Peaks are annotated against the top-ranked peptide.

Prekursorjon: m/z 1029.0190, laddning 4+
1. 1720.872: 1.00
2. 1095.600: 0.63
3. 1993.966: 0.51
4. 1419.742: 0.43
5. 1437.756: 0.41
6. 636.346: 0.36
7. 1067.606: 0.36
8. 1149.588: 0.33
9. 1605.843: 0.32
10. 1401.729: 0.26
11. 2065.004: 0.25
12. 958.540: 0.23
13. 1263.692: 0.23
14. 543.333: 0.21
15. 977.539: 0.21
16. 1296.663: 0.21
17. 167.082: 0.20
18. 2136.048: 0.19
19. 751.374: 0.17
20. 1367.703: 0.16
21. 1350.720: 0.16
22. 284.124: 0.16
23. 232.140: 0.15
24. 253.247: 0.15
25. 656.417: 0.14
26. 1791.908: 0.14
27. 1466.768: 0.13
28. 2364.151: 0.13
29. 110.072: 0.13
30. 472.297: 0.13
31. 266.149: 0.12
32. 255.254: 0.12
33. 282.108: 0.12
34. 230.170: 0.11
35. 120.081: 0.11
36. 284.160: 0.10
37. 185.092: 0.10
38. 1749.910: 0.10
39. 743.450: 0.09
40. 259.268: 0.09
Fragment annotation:
| m/z | ion |
|---|---|
| 232.140 | y2 +GR |
| 636.346 | y5 +QYL |
| 751.374 | y6 +D |
| 977.539 | y8 +LI |
| 1149.588 | y10 +GD |
| 1296.663 | y11 +F |
| 1367.703 | y12 +A |
| 1466.768 | y13 +V |
| 1749.910 | y16 +PSV |
| 472.297 | b2 +(tmt)-LE |
| 543.333 | b3 +A |
| 656.417 | b4 +I |
| 743.450 | b5 +S |
| 958.540 | b8 +TGG |
| 1095.600 | b9 +H |
| 1263.692 | b11 +PA |
| 1350.720 | b12 +S |
| 1437.756 | b13 +S |
| 1605.843 | b15 +PA |
| 1720.872 | b16 +D |
| 1791.908 | b17 +A |
| 1993.966 | b19 +SD |
| 2065.004 | b20 +A |
| 2136.048 | b21 +A |
| 2364.151 | b23 +LD |
| 1419.742 | b13-H2O |
| 1067.606 | a9 |
| 167.082 | internal SP-H2O |
| 185.092 | internal SP |
| 266.149 | internal PSV-H2O |
| 284.124 | internal PAD |
| 284.160 | internal PSV |
| 110.072 | Imm-H |
| 120.081 | Imm-F |
| 230.170 | whole tag |
Rank 1: (tmt)-LEAISTGGHPASSPADASDAALDPSVVAFGDLIDQYLGR - 99%
Chemical formula: C177[13C]4H283N46[15N]O62
Calculated monoisotopic mass: 4112.0541 Da
Share of listed intensity explained: 92%
Bonds covered: 24 of 38
Taxon: Pisum sativum

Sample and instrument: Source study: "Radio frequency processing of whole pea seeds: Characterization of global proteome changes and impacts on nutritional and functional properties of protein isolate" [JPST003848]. This sample is of Lathyrus oleraceus subsp. oleraceus origin. Sample conditions: material: seed protein isolate. Proteolysis: trypsin. Spectrometer: Q Exactive.